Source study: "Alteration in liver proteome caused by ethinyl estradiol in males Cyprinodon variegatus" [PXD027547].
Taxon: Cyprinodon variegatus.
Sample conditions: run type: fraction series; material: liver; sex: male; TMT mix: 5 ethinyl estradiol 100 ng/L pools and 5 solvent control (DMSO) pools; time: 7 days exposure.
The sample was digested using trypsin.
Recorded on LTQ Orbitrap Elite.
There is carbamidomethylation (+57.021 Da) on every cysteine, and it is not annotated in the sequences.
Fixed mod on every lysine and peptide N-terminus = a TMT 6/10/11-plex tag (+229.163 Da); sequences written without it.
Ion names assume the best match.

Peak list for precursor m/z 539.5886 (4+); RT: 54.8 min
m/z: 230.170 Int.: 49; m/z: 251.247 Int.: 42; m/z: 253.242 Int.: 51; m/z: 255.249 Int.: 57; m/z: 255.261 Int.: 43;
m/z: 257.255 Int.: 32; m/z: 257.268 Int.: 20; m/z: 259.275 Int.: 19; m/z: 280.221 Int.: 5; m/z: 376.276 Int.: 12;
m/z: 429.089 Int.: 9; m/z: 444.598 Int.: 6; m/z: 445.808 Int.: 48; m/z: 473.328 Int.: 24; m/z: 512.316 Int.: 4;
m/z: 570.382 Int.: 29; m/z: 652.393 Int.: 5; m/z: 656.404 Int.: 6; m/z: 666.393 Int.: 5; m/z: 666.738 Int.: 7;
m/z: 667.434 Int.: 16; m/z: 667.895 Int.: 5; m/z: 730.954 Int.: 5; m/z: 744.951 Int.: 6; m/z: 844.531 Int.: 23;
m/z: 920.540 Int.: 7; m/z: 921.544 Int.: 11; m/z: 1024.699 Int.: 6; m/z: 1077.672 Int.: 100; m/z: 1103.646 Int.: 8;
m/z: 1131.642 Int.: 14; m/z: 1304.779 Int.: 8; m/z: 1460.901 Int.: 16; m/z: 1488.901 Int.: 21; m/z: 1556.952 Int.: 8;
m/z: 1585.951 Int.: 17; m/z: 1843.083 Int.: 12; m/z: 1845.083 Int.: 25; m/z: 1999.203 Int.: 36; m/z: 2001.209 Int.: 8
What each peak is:
| m/z | ion |
|---|---|
| 376.276 | y1 +K |
| 473.328 | y2 +P |
| 570.382 | y3 +P |
| 667.434 | y4 +P |
| 1024.699 | y5 +K |
| 656.404 | y8^2+ +TGE |
| 844.531 | b4 |
| 1131.642 | b7 +TGE |
| 1488.901 | b8 +K |
| 744.951 | b8^2+ |
| 1585.951 | b9 +P |
| 1103.646 | a7 |
| 1460.901 | a8 |
| 230.170 | intact tag |
Call: KAADTGEKPPPK
Estimated confidence: 0.99
Alternatives: none found
Modifications: only the fixed ones
Monoisotopic mass: 2154.3184 Da
Precursor mass error: +3.2 ppm
Explained intensity: 30%
Backbone bonds with an ion: 6 of 11
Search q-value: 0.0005
Order taken from the database: K1-D4, T5-E7